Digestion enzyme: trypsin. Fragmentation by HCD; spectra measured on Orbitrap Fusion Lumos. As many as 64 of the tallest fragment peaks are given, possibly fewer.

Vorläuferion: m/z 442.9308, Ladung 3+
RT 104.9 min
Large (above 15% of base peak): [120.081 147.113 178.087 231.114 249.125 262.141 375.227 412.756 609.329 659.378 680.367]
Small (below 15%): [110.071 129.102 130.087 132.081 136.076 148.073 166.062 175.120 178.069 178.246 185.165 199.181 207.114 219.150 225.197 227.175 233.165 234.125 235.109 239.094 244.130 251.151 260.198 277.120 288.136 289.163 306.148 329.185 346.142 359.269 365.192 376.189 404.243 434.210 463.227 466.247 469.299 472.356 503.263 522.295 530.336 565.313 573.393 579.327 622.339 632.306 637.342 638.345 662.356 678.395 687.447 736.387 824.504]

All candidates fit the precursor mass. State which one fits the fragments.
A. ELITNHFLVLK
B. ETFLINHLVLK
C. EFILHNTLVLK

Select C (EFILHNTLVLK). Matches among the b and y ions: 4 for A, 4 for B and 10 for C.

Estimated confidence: near certain
Annotated peaks: 147.113 [y1], 260.198 [y2], 359.269 [y3], 472.356 [y4], 573.393 [y5], 687.447 [y6], 824.504 [y7], 412.756 [y7^2], 469.299 [y8^2], 277.120 [b2], 129.102 [y1-H2O], 130.087 [y1-NH3], 404.243 [y7-NH3^2], 622.339 [b5-H2O], 736.387 [b6-H2O], 249.125 [a2], 329.185 [int(NTL)], 365.192 [int(LHN)], 466.247 [int(LHNT)], 110.071 [Imm-H], 120.081 [Imm-F]